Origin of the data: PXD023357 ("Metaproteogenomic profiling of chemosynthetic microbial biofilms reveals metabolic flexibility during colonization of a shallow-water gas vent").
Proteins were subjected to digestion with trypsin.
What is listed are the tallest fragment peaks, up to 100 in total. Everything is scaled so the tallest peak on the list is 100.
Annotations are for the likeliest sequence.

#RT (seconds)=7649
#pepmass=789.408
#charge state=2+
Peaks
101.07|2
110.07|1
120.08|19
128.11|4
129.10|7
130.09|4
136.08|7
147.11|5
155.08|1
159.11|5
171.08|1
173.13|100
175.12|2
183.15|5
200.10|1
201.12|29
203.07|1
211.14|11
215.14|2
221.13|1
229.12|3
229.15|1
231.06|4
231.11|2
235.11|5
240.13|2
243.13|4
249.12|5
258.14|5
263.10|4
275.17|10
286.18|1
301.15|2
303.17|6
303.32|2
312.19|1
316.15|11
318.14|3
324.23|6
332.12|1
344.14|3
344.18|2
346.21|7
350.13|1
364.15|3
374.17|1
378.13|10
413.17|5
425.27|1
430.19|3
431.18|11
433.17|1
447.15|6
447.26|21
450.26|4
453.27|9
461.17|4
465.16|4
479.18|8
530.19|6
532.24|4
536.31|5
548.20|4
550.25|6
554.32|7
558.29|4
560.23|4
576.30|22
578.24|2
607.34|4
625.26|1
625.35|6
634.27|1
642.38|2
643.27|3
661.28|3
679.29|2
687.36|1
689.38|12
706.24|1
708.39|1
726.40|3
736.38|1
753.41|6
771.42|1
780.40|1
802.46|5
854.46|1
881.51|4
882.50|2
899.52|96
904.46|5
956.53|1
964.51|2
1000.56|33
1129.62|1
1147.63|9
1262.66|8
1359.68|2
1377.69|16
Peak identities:
- y1 +K, 147.11
- y2 +Q, 275.17
- y3 +A, 346.21
- y4 +T, 447.26
- y5 +E, 576.30
- y6 +I, 689.38
- y7 +L, 802.46
- y8 +P, 899.52
- y8^2, 450.26
- y9 +T, 1000.56
- y10 +F, 1147.63
- y11 +D, 1262.66
- y12 +D, 1377.69
- b2 +SI, 201.12
- b3 +D, 316.15
- b4 +D, 431.18
- b5 +F, 578.24
- b6 +T, 679.29
- y1-18, 129.10
- y1-17, 130.09
- y2-17, 258.14
- y5-18, 558.29
- y8-18, 881.51
- y8-17, 882.50
- y10-18, 1129.62
- y12-18, 1359.68
- b4-18, 413.17
- b5-18, 560.23
- b6-18, 661.28
- a2, 173.13
- a5, 550.25
- precursor-18^2, 780.40
- internal-PL-28, 183.15
- internal-AQ, 200.10
- internal-DD-28, 203.07
- internal-PL, 211.14
- internal-IE-28, 215.14
- internal-FT-28, 221.13
- internal-ID, 229.12
- internal-DD, 231.06
- internal-FT-18, 231.11
- internal-DF-28, 235.11
- internal-IE, 243.13
- internal-FT, 249.12
- internal-DF, 263.10
- internal-TAQ, 301.15
- internal-TPL, 312.19
- internal-PLI, 324.23
- internal-IDD, 344.14
- internal-IET, 344.18
- internal-DFT, 364.15
- internal-DDF, 378.13
- internal-TPLI, 425.27
- internal-ETAQ, 430.19
- internal-PLIE, 453.27
- internal-DDFT, 479.18
- internal-PLIET, 554.32
- internal-PLIETA, 625.35
- imm(Q), 101.07
- imm(F), 120.08
Ranked matches: {"SIDDFTPLIETAQK": "99%"}
PTMs: none
Explained intensity: 84%
Cleavages seen: 12 of 13
Residues the ladder does not order: S1-I2